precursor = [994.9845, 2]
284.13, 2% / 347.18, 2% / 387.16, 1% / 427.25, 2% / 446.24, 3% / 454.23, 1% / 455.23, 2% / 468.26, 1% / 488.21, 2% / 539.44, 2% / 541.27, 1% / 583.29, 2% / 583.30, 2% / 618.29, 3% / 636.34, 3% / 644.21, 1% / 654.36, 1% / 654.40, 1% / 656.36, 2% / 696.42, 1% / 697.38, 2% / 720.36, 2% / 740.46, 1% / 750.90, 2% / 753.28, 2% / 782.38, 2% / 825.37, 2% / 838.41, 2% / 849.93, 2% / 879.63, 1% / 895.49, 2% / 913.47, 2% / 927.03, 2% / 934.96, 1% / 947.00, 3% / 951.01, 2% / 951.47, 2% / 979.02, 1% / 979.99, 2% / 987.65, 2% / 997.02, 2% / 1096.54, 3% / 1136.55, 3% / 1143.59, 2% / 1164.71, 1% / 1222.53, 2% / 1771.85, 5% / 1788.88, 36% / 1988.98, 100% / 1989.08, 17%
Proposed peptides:
1. SIPEGAVIC[+57.0215]NVEHHVGDR | fairly confident
Elemental formula: C83H133N27O28S; Precursor error: +0.5 ppm; Explained intensity: 66%; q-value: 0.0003; Taxon: Arabidopsis thaliana; Measured neutral mass: 1987.954 Da; Order not fixed by the main ion series: P3-V7, C9-E12, G16-R18
Assignments:
y3 347.18
y4 446.24
internal PEGAV 454.23
y5 583.29
b7-H2O 636.34
b7 654.36
y6 720.36
y17²⁺ 951.47
y10 1222.53
y16-NH3 1771.85
y16 1788.88
parent 1988.98

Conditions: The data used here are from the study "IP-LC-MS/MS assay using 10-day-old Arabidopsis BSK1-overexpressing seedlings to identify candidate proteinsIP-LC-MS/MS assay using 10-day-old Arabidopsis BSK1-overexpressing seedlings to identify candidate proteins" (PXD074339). The specimen is from Arabidopsis thaliana. Sample details: material: seedlings; time: 10 days; extract: anti-GFP immunoprecipitation. Digestion of the proteins employed trypsin. MS instrument: timsTOF Pro | fragmentation: CID.